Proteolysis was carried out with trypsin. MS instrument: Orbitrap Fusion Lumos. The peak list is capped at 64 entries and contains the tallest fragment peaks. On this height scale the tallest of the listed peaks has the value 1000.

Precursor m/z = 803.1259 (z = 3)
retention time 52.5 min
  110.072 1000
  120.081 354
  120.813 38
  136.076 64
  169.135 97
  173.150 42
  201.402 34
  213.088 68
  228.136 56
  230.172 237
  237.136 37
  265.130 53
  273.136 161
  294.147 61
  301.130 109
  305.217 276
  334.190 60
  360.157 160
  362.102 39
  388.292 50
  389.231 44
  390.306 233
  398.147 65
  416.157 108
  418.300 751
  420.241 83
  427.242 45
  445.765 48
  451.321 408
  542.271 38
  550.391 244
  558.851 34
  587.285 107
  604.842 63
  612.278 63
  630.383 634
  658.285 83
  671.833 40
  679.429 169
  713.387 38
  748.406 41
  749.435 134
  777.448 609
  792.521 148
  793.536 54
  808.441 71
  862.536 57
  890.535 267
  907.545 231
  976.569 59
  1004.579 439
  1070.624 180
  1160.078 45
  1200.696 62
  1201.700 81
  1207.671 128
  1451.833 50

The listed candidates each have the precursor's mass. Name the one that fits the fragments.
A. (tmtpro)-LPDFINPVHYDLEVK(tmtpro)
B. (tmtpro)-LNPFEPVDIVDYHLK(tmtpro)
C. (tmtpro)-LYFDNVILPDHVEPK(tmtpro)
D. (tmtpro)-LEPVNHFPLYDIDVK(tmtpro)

Result: A, (tmtpro)-LPDFINPVHYDLEVK(tmtpro).

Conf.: 0.99
Annotation: 451.321 y1 | 550.391 y2 | 679.429 y3 | 792.521 y4 | 907.545 y5 | 1070.624 y6 | 1207.671 y7 | 418.300 b1 | 630.383 b3 | 777.448 b4 | 890.535 b5 | 1004.579 b6 | 1200.696 b8 | 445.765 y5-NH3^2 | 390.306 a1 | 862.536 a5 | 213.088 int(PD) | 228.136 int(IN) | 237.136 int(VH) | 273.136 int(HY-CO) | 301.130 int(HY) | 334.190 int(PVH) | 360.157 int(PDF) | 416.157 int(HYD) | 587.285 int(PDFIN) | 612.278 int(PVHYD) | 110.072 imm H | 120.081 imm F | 136.076 imm Y | 305.217 whole tag | 1201.700 b8 M+1